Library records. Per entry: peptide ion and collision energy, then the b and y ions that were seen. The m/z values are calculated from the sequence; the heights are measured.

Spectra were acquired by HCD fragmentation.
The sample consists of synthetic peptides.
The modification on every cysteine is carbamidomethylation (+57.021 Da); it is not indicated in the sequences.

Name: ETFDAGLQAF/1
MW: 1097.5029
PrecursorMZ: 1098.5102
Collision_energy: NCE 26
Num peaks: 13
166.086 19 y1+
365.182 34 y3+
478.266 10 y4+
493.193 23 b4+
535.287 11 y5+
564.230 23 b5+
606.325 18 y6+
621.251 42 b6+
721.352 14 y7+
734.336 100 b7+
862.394 74 b8+
868.420 13 y8+
933.431 99 b9+

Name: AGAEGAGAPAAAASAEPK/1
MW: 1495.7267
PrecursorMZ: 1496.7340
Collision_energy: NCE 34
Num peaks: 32
129.066 2 b2+
147.113 4 y1+
200.103 3 b3+
244.166 58 y2+
329.146 8 b4+
373.208 6 y3+
386.167 12 b5+
444.245 12 y4+
457.204 14 b6+
514.226 20 b7+
531.277 31 y5+
585.263 47 b8+
602.314 35 y6+
673.352 29 y7+
682.315 11 b9+
744.389 20 y8+
753.353 18 b10+
815.426 3 y9+
824.390 21 b11+
895.427 19 b12+
912.479 100 y10+
966.464 8 b13+
983.516 10 y11+
1040.537 19 y12+
1053.496 5 b14+
1111.574 6 y13+
1124.533 5 b15+
1168.596 10 y14+
1253.576 11 b16+
1297.638 4 y15+
1368.675 3 y16+
1425.697 2 y17+

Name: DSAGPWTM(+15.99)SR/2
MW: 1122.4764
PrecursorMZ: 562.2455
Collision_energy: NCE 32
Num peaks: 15
175.119 6 y1+
203.066 22 b2+
262.151 10 y2+
274.103 8 b3+
331.125 11 b4+
348.660 4 y5++
397.187 100 y6++
409.186 15 y3+
425.697 23 y7++
461.216 2 y8++
510.234 61 y4+
696.313 53 y5+
793.366 58 y6+
850.388 55 y7+
921.425 12 y8+

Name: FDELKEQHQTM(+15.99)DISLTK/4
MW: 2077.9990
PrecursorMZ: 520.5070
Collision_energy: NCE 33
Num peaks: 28
147.113 38 y1+
224.642 2 y4++
248.160 79 y2+
263.103 33 b2+
361.245 18 y3+
392.145 23 b3+
448.277 100 y4+
505.229 12 b4+
506.889 3 b12+++
514.246 9 b8++
561.361 18 y5+
563.294 7 y14+++
578.275 12 b9++
595.298 6 y10++
606.308 3 y15+++
628.799 24 b10++
633.324 6 b5+
644.651 20 y16+++
644.972 17 b16+++
676.388 19 y6+
702.317 8 b11++
723.848 6 y12++
759.830 38 b12++
787.896 9 y13++
844.438 3 y14++
890.425 2 b7+
924.471 9 y8+
1027.484 6 b8+

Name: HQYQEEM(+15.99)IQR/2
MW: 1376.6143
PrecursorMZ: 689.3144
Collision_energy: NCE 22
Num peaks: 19
175.119 10 y1+
266.125 100 b2+
303.178 6 y2+
416.262 5 y3+
429.188 16 b3+
475.224 2 y7++
557.247 6 b4+
563.297 7 y4+
620.785 60 y9++
686.289 8 b5+
692.340 11 y5+
815.332 6 b6+
821.382 13 y6+
949.441 17 y7+
962.367 2 b7+
1075.451 3 b8+
1112.504 85 y8+
1203.510 6 b9+
1240.563 18 y9+

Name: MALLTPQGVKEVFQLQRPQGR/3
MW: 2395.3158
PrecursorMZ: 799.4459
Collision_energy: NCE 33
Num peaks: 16
175.119 4 y1+
203.085 25 b2+
316.169 27 b3+
360.199 7 y3+
429.253 4 b4+
457.252 4 y4+
530.301 4 b5+
614.849 3 y10++
679.370 2 y11++
743.418 4 y12++
821.463 14 y14++
885.492 6 y15++
934.018 100 y16++
984.542 29 y17++
1041.084 15 y18++
1097.626 5 y19++

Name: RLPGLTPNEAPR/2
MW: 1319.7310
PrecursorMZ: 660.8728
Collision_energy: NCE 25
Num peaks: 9
175.119 48 y1+
270.192 27 b2+
272.172 18 y2+
343.209 100 y3+
526.280 22 y10++
978.537 93 b9+
1049.574 34 b10+
1051.553 39 y10+
1164.637 29 y11+

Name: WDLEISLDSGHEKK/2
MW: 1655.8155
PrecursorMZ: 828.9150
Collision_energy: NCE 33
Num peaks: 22
147.113 13 y1+
275.208 8 y2+
302.114 82 b2+
404.250 3 y3+
415.198 34 b3+
500.757 2 y9++
541.309 8 y4+
544.240 37 b4+
557.299 6 y10++
598.331 10 y5+
621.820 3 y11++
657.324 3 b5+
678.362 25 y12++
685.363 43 y6+
735.875 6 y13++
800.390 30 y7+
913.474 21 y8+
1000.506 100 y9+
1113.590 53 y10+
1242.632 23 y11+
1355.717 11 y12+
1470.743 6 y13+

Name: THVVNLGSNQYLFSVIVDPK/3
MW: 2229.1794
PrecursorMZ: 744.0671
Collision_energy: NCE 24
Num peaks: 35
147.113 4 y1+
239.114 10 b2+
244.166 60 y2+
332.692 4 b6++
338.182 8 b3+
359.193 28 y3+
361.203 6 b7++
404.719 1 b8++
437.251 10 b4+
458.261 16 y4+
461.741 12 b9++
509.303 2 y9++
525.770 64 b10++
551.294 11 b5+
571.345 32 y5+
590.834 2 y10++
607.302 57 b11++
663.844 20 b12++
670.413 21 y6+
721.399 13 b7+
737.378 8 b13++
757.445 58 y7+
780.894 8 b14++
808.431 13 b8+
830.428 4 b15++
886.970 3 b16++
904.514 100 y8+
922.474 10 b9+
936.504 3 b17++
1017.598 59 y9+
1050.533 29 b10+
1180.661 28 y10+
1213.596 18 b11+
1308.720 4 y11+
1326.680 8 b12+

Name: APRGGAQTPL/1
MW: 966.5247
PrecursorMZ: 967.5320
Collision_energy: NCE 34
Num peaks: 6
229.155 45 y2+
325.198 100 b3+
510.278 49 b6+
638.337 47 b7+
739.385 70 b8+
799.442 61 y8+

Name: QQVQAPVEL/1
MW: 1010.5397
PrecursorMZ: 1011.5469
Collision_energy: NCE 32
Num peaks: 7
257.124 56 b2+
261.145 13 y2+
356.193 62 b3+
457.266 100 y4+
484.251 24 b4+
528.303 46 y5+
555.289 35 b5+

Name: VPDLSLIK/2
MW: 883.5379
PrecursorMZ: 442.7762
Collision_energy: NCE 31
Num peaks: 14
147.113 17 y1+
197.128 3 b2+
260.197 8 y2+
312.155 1 b3+
373.281 3 y3+
393.242 100 y7++
425.239 1 b4+
460.313 9 y4+
512.271 1 b5+
573.397 20 y5+
625.356 1 b6+
688.424 40 y6+
738.440 1 b7+
785.477 33 y7+